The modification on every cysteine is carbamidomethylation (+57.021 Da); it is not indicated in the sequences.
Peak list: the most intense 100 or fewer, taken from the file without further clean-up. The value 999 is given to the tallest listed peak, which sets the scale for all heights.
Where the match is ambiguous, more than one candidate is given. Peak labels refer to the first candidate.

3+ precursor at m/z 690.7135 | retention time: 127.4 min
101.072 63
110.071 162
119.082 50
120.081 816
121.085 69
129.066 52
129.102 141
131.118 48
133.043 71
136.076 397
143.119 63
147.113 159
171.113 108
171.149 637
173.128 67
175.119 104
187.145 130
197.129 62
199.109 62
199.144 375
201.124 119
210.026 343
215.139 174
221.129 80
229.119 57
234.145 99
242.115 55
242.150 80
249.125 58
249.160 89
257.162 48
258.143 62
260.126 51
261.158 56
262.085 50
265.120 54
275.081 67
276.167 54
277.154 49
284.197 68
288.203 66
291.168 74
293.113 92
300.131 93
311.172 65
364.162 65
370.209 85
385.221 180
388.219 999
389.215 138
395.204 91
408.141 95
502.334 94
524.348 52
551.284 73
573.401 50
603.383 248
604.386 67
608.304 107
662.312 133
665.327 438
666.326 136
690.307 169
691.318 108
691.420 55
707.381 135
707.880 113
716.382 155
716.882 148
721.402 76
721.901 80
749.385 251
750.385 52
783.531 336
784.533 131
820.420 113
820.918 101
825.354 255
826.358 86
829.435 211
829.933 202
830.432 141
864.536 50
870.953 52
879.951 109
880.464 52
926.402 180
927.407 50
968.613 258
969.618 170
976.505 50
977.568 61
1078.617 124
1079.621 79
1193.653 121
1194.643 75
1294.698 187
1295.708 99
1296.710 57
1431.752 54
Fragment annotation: 175.119: y1; 276.167: y2; 502.334: y4; 603.383: y5; 977.568: y8; 1078.617: y9; 1193.653: y10; 1294.698: y11; 1431.752: y12; 716.382: y12²⁺; 829.435: y14²⁺; 879.951: y15²⁺; 199.144: b2; 707.381: y12-H2O²⁺; 820.420: y14-H2O²⁺; 870.953: y15-H2O²⁺; 171.149: a2; 364.162: internal PEH; 110.071: imm(H); 120.081: imm(F); 121.085: imm(F) iso1; 604.386: y5 iso1; 707.880: y12-H2O²⁺ iso1; 716.882: y12²⁺ iso1; 820.918: y14-H2O²⁺ iso1; 829.933: y14²⁺ iso1; 830.432: y14²⁺ iso2; 1079.621: y9 iso1; 1295.708: y11 iso1; 1296.710: y11 iso2
Candidate sequences:
1. VVITPEHTDTNFLTLLTR (0.99)
Formula: C93H152N24O29; Matched intensity: 37%; Backbone bonds with an ion: 12 of 17; Observed mass: 2069.119 Da

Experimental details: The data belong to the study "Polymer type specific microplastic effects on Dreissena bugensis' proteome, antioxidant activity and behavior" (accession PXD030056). The origin of the sample is Dreissena rostriformis bugensis. Sample conditions: material: digestive gland. Proteolytic enzyme: trypsin. Acquisition was done on Q Exactive HF-X.